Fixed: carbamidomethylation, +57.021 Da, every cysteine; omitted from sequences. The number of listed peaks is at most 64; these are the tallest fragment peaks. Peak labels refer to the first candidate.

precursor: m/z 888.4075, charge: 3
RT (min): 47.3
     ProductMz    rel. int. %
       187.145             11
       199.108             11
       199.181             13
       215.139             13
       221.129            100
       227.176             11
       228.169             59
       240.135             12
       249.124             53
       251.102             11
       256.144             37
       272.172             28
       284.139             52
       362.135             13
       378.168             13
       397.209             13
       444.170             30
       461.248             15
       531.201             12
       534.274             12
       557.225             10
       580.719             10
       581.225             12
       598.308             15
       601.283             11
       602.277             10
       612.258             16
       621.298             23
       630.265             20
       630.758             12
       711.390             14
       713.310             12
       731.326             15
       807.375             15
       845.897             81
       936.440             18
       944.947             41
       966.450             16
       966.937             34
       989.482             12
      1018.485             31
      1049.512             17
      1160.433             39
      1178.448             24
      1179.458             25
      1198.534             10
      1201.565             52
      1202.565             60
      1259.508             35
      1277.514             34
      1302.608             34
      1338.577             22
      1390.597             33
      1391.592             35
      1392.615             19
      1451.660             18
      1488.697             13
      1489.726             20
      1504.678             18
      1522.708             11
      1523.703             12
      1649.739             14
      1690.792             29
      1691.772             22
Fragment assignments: 397.209 -> y_3, 199.108 -> y_3^2, 534.274 -> y_4, 621.298 -> y_5, 807.375 -> y_6, 1049.512 -> y_8, 1338.577 -> y_10, 1451.660 -> y_11, 1522.708 -> y_12, 1690.792 -> y_14, 845.897 -> y_14^2, 944.947 -> y_16^2, 1018.485 -> y_17^2, 249.124 -> b_2, 378.168 -> b_3, 1504.678 -> y_12-H2O, 936.440 -> y_16-NH3^2, 221.129 -> a_2, 240.135 -> int PAA, 1523.703 -> y_12 iso1
Proposed peptides:
- TFESYFPTPAALCEELWSHSYK	0.99
PTMs: only the fixed ones
Error: -1.6 ppm
Share of listed intensity explained: 36%
Cleavages seen: 13 of 21
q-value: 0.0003
Precursor neutral mass: 2662.201 Da
Order not fixed by the main ion series: T1-F2, S4-Y5, P7-T8, P9-A10, C13-E14, E15-L16, S20-K22

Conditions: The origin of the sample is Equus caballus. Recorded for this sample: material: seminal plasma. For digestion, trypsin was used. The spectra come from Q Exactive HF, and fragmentation was by HCD.